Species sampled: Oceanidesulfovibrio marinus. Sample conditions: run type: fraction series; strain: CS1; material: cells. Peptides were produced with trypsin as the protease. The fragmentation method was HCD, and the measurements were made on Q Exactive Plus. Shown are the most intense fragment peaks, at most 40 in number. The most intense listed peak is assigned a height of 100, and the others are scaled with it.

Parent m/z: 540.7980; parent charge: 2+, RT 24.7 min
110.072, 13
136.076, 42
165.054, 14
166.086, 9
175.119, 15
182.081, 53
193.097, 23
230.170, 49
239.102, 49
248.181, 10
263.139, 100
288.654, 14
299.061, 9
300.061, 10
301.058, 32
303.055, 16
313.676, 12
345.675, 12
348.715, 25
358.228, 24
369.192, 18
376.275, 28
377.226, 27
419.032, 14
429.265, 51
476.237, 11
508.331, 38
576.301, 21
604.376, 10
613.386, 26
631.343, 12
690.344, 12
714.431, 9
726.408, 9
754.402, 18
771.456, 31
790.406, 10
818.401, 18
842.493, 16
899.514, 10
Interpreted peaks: 182.081 y1 | 239.102 y2 | 358.228 b1 | 429.265 b2 | 613.386 b4 | 714.431 b5 | 771.456 b6 | 842.493 b7 | 899.514 b8 | 136.076 imm(Y) | 230.170 cleaved tag
Likeliest peptide: [TMT6plex]-QALATGAGY [very high]
Mods: a TMT 6/10/11-plex tag on the N-terminus | Formula: C45[13C]4H78N11[15N]O15 | Calculated mass: 1079.5814 Da | Precursor mass error: +0.0 ppm | Explained intensity: 39% | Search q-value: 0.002 | Measured neutral mass: 1079.581 Da | Order taken from the database: L3-A4